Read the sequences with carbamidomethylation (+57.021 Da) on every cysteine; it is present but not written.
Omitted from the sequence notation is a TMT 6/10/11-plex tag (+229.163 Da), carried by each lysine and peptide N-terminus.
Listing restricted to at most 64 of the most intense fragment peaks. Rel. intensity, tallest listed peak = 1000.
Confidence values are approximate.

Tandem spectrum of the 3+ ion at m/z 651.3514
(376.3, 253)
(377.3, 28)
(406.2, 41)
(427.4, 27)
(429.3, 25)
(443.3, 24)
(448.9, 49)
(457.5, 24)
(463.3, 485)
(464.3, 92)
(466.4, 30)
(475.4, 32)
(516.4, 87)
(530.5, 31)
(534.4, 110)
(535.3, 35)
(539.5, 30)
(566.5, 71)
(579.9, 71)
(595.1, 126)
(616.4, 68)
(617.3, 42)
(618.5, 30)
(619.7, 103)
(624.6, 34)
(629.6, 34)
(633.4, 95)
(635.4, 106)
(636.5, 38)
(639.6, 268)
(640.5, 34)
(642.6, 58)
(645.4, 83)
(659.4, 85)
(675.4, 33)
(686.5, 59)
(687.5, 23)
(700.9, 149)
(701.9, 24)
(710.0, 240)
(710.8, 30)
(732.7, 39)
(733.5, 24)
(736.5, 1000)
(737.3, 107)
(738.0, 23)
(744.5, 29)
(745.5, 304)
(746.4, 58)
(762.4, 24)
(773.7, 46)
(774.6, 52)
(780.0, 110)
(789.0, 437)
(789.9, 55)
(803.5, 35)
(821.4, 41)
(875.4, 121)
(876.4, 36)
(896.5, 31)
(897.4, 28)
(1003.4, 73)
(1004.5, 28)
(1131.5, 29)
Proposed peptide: QDTTSIQQGETASK, 99%
Modifications: only the fixed ones
Molecular formula: C75[13C]8H140N20[15N]2O31
Calculated mass: 1951.0264 Da
Bonds covered: 10 of 13
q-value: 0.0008
Protein's organism: Homo sapiens
Observed mass: 1951.032 Da
Residues whose order the peaks leave open: Q1-T4
Peak annotations: {"y1": 376.3, "y1 iso1": 377.3, "y2": 463.3, "y2 iso1": 464.3, "y7++": 475.4, "y3-H2O": 516.4, "y3": 534.4, "y3 iso1": 535.3, "y8++": 539.5, "b9++": 595.1, "y4": 635.4, "y4 iso1": 636.5, "y10++": 639.6, "precursor-H2O+++": 645.4, "b10++": 659.4, "b4": 675.4, "b11-H2O++": 700.9, "b11++": 710.0, "b12-H2O++": 736.5, "b12++": 745.5, "b5": 762.4, "b13-H2O++": 780.0, "b13++": 789.0, "y6-H2O": 803.5, "y6": 821.4, "b6": 875.4, "b6 iso1": 876.4}

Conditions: Sample species: Homo sapiens. Experimental condition: strain: OCI-AML3; material: cells. enzyme=trypsin. Fragmentation mode: CID. The fragment scans are low resolution (about ±0.5 m/z).